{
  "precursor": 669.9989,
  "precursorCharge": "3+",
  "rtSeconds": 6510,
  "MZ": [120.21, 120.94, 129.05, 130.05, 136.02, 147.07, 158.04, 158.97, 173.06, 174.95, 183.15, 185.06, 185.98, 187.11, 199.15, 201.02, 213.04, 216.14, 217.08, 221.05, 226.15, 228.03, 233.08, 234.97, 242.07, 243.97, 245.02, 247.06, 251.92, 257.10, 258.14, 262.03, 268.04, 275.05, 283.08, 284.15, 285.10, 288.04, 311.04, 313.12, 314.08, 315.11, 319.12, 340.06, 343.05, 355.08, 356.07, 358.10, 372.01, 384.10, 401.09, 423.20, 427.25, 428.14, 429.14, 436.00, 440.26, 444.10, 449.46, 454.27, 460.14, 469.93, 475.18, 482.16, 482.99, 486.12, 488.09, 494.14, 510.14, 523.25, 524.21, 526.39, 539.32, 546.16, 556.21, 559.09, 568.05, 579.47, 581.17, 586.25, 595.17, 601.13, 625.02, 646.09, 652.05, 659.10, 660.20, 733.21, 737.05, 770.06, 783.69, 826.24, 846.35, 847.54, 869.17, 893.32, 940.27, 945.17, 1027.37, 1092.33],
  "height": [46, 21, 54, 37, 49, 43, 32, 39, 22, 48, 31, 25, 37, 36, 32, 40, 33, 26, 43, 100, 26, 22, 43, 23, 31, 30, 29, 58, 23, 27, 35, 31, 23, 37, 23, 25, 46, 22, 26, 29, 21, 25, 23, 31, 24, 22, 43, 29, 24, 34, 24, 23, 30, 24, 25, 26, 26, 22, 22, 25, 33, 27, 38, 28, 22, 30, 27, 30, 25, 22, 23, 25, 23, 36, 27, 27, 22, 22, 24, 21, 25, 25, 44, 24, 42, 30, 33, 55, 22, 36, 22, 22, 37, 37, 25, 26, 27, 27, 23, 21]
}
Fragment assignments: [(147.07, "y1 +K"), (275.05, "y2 +K"), (733.21, "y6"), (847.54, "y8 +GG"), (460.14, "y9++ +A"), (940.27, "y17++"), (358.10, "b3 +QQT"), (546.16, "b9++"), (581.17, "b10++ +A"), (129.05, "y1-H2O or b2++"), (257.10, "b2 or y2-H2O"), (158.97, "immonium W")]
Sequence: QQTDM[Oxidation]AVNWAGGLHHAKK (prob. 70%); or NESEVTIQQERQQYQK (prob. 10%)
Neutral mass: 2006.975 Da

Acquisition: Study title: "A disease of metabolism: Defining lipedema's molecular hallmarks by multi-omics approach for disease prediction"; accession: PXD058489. This one is from Homo sapiens. Conditions of this sample: run type: fraction series; material: subcutaneous adipose tissue; fraction: gel slice 1. The proteins had been digested by trypsin. Spectra were acquired on Orbitrap Fusion Lumos. The fragment scans are low resolution (about ±0.5 m/z).